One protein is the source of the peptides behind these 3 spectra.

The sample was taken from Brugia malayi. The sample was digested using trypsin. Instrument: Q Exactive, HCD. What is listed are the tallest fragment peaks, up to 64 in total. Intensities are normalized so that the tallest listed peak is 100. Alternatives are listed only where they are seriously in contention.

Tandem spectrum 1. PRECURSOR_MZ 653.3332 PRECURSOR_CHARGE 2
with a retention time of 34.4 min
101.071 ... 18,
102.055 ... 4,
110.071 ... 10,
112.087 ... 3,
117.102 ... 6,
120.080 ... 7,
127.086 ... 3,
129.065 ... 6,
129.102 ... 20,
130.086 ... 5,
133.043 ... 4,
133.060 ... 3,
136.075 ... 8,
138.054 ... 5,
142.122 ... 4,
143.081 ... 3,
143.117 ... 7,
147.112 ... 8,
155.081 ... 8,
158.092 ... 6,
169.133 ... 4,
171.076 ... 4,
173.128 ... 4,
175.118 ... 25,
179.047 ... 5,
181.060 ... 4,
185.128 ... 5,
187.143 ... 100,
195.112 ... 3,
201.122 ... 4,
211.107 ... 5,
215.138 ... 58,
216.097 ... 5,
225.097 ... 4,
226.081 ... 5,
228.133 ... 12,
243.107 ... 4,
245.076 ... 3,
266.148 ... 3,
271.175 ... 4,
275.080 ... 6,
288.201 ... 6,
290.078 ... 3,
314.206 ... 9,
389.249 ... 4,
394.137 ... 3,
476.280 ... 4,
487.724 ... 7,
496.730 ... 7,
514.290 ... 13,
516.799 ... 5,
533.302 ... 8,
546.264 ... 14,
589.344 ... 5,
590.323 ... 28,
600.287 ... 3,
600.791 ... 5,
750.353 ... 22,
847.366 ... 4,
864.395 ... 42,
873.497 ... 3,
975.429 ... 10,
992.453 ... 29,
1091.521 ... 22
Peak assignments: a2 = 187.143, b2 = 215.138, y8 = 864.395, y9 = 992.453, y6 = 590.323, y1 = 175.118, y7 = 750.353, y10 = 1091.521, Q immonium = 101.071, y10++ = 546.264, internal VQ = 228.133, y9-NH3 = 975.429, b3 = 314.206, y5 = 533.302, y9++ = 496.730, y9-H2O++ = 487.724, internal NC(cam) = 275.080, y1-NH3 = 158.092, y2 = 288.201, y8-NH3 = 847.366, y3 = 389.249, C(cam) immonium = 133.043, y2-NH3 = 271.175, internal QN = 243.107, y4 = 476.280, R-NH3 immonium = 112.087
Likeliest peptide: TLVQNC(cam)GGSTIR
Estimated confidence: 99%

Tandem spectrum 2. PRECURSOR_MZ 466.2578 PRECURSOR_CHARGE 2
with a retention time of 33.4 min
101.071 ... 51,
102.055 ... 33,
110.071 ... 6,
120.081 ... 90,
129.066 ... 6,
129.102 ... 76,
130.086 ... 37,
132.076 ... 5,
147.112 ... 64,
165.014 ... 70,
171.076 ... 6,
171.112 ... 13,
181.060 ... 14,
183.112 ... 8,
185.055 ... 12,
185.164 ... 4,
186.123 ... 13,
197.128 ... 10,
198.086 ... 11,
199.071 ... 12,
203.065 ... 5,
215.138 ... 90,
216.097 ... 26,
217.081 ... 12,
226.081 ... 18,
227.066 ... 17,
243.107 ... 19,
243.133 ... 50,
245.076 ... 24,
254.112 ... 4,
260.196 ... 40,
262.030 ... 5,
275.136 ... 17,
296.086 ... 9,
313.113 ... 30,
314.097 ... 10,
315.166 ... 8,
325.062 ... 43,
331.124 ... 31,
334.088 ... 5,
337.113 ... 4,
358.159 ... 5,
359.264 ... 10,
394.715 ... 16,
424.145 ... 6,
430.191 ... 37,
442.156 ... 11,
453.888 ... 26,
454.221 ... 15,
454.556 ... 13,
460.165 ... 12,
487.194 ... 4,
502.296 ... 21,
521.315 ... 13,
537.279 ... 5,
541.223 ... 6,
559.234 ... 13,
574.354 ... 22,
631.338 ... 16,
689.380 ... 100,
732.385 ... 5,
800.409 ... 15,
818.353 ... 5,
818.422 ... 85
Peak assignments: y6 = 689.380, a2 = 215.138, y7 = 818.422, y1-H2O = 129.102, y1 = 147.112, Q immonium = 101.071, b2 = 243.133, y2 = 260.196, y1-NH3 = 130.086, internal DSQV = 430.191, E immonium = 102.055, internal DSQ = 331.124, internal DSQ-H2O = 313.113, y5 = 574.354, y7-H2O = 800.409, internal EDSQ = 460.165, y3 = 359.264, internal SQV = 315.166, b3 = 358.159
Likeliest peptide: IEDSQVIK
Estimated confidence: 99%

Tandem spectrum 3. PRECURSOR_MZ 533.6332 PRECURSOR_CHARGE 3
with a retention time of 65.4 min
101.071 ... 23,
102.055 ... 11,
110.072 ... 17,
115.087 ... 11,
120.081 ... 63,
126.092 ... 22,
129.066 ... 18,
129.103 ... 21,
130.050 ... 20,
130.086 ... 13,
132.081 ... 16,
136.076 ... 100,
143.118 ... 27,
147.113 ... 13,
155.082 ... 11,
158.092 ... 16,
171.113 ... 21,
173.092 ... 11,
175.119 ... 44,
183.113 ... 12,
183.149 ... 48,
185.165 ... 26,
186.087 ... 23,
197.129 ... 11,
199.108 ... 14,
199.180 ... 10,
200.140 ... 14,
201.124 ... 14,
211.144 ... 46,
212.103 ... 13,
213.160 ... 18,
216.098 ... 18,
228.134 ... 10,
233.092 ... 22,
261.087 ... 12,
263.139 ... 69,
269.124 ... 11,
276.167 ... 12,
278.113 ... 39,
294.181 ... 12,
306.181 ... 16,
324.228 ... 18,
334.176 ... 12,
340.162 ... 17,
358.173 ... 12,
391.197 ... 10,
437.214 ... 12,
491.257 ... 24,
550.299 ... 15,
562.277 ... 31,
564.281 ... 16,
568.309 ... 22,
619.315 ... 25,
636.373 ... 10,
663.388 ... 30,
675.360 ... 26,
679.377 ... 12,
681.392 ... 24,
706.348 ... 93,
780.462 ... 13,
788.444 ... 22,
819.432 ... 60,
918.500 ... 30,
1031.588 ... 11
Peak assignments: y6 = 706.348, y7 = 819.432, y1 = 175.119, y8 = 918.500, b8-H2O = 663.388, y5 = 619.315, y4 = 491.257, b8 = 681.392, a2 = 101.071, b3 = 186.087, b7 = 568.309, b2 = 129.066, internal PII = 324.228, b5-H2O = 340.162, a3 = 158.092, b7-H2O = 550.299, b9 = 780.462, b6-H2O = 437.214, b5 = 358.173, y2 = 276.167, y9 = 1031.588
Likeliest peptide: AGGATPIIVLSQNTTR
Estimated confidence: 99%

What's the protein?
T-complex protein 1 subunit gamma (bma-cct-3, A0A0K0IYP4).

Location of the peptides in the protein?
AGGATPIIVLSQNTTR (4-19), IEDSQVIK (213-220), TLVQNCGGSTIR (453-464).

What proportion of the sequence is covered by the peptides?
Of the 547 residues in the protein, the peptides cover 36, or 7%.